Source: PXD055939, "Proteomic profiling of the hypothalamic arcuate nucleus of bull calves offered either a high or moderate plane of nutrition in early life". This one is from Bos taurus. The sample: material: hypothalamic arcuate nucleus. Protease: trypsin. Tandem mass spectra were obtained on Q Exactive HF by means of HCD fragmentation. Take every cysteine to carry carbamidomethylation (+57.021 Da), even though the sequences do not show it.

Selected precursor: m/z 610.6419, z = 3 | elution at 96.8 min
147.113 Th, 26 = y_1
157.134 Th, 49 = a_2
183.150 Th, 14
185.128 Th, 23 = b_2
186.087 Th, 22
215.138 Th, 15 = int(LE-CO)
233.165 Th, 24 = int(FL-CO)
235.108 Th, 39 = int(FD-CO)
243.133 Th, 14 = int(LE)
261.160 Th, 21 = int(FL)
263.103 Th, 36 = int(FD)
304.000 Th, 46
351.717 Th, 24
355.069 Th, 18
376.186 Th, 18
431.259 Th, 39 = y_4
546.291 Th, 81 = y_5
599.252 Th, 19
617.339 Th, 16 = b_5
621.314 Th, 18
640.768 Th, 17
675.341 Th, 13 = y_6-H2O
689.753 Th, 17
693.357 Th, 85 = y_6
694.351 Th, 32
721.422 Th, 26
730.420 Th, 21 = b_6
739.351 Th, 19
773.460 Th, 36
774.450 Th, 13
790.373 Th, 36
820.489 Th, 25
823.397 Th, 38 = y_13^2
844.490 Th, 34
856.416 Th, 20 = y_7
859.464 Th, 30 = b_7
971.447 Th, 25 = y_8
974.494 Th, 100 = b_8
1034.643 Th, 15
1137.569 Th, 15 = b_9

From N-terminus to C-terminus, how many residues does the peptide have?
It contains 15 residues.

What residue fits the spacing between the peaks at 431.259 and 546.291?
Gap 115.032: aspartate (D), residue mass 115.027.

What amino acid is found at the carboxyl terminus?
Lysine, symbol K.

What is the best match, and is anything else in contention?
ALERFLEDYFDGNLK 99%

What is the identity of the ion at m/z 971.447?
The identity of the m/z 971.447 peak is y_8: the last 8 residues (DYFDGNLK), charge 1+.